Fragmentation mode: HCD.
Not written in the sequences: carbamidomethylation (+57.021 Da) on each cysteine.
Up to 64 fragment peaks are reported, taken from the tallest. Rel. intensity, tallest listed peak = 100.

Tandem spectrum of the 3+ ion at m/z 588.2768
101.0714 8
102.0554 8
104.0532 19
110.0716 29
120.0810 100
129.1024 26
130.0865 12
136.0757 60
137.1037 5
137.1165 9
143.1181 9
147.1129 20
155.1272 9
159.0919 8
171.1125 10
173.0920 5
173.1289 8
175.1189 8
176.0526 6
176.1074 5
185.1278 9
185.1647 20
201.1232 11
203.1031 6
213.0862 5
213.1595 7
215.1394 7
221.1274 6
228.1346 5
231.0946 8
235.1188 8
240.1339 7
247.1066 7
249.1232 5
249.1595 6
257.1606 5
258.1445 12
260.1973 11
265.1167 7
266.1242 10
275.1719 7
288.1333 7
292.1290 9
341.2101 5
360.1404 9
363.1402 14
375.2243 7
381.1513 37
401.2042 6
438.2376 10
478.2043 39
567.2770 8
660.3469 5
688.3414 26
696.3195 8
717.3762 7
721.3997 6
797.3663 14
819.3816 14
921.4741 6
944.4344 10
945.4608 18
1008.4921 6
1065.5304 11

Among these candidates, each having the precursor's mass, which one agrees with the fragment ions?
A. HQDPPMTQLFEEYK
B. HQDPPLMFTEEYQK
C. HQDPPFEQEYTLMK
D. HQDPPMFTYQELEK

It's B: HQDPPLMFTEEYQK. b and y ion matches: 5 for A, 13 for B, 5 for C and 5 for D.

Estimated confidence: 99%
Assignments:
147.1129	y1
275.1719	y2
438.2376	y3
567.2770	y4
696.3195	y5
797.3663	y6
944.4344	y7
266.1242	b2
381.1513	b3
478.2043	b4
288.1333	b5^2+
688.3414	b6
819.3816	b7
129.1024	y1-18
130.0865	y1-17
257.1606	y2-18
258.1445	y2-17
363.1402	b3-18
231.0946	b4-17^2+
660.3469	a6
213.0862	internal-DP
221.1274	internal-FT-28
249.1232	internal-FT
292.1290	internal-YQ
360.1404	internal-TEE
101.0714	imm(Q)
102.0554	imm(E)
104.0532	imm(M)
110.0716	imm(H)
120.0810	imm(F)
136.0757	imm(Y)